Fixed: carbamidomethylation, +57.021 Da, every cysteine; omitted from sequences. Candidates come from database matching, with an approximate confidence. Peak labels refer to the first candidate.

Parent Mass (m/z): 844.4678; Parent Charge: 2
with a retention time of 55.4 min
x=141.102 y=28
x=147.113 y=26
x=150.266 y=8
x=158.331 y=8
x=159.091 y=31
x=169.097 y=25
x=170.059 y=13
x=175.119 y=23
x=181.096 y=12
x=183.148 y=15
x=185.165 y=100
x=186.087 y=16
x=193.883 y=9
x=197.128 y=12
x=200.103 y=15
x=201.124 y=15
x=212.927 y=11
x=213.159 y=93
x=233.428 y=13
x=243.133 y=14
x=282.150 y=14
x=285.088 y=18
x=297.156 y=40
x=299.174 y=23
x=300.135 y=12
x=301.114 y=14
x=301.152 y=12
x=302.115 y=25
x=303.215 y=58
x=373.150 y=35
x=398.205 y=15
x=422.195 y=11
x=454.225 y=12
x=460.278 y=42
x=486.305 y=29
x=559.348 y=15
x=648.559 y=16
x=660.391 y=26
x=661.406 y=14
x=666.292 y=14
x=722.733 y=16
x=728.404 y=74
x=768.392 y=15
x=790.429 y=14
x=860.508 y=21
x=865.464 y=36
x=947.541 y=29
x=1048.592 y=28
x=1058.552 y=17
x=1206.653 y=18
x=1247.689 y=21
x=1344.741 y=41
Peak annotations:
ion	m/z
y1	147.113
y4	460.278
y5	559.348
y6	660.391
y8	860.508
y9	947.541
y10	1048.592
y12	1247.689
y13	1344.741
b2	213.159
a2	185.165
internal PAQ	297.156
internal AQT	301.152
internal PAQT	398.205
Peptide: VIMPAQTSSLTVEALK
Confidence in the match: near certain, 99%
Mods: none
Molecular formula: C74H130N18O24S
Calculated mass: 1686.9226 Da
Error: -0.9 ppm
Intensity explained: 40%
Bond coverage: 10 of 15
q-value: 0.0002
Source protein: Glycogen [starch] synthase (MMYC01_201455, A0A175WCW0)
Species: Madurella mycetomatis
Precursor neutral mass: 1686.921 Da
Residues the ladder does not order: V1-I2, A5-Q6, S9-L10, E13-L15

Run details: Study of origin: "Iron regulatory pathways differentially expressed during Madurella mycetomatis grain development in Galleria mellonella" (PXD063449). In terms of species, the sample is from Madurella mycetomatis. Sample details: strain: MM55; material: mycelia; treatment: iron limitation; time: 7 days; medium: iron-deplete yeast nitrogen base with glucose and glutamine, pH 6.5; extract: SDS lysate, FASP tryptic digest. The digest was prepared with trypsin. Measured on Q Exactive (HCD).